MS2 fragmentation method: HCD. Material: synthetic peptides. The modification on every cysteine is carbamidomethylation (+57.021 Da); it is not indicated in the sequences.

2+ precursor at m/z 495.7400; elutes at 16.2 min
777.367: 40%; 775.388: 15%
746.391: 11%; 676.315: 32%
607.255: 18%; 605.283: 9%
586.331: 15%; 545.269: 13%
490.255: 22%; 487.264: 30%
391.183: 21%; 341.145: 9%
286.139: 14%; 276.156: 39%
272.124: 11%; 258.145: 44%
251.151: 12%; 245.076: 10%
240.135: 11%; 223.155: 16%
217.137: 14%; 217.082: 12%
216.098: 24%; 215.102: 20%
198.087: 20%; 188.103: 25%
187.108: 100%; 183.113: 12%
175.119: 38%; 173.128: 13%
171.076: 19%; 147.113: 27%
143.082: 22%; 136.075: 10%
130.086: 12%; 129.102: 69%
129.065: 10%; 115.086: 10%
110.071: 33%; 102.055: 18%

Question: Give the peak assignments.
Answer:
ion	m/z
y1	147.113
y2	276.156
y3	391.183
y4	490.255
y5	605.283
y6	676.315
y7	775.388
b2	216.098
y1-H2O	129.102
y1-NH3	130.086
y2-H2O	258.145
b2-H2O	198.087
a2	188.103
int VAD	286.139
Imm-E	102.055

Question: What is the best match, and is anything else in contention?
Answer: NTVADVDEK
Certainty: 99%

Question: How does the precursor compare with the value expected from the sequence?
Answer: The theoretical m/z is 495.7406, which gives an error of -1.1 ppm.

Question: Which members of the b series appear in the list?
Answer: b2.

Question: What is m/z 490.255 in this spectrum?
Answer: m/z 490.255 corresponds to y4, i.e. the last 4 residues (VDEK), charge 1+.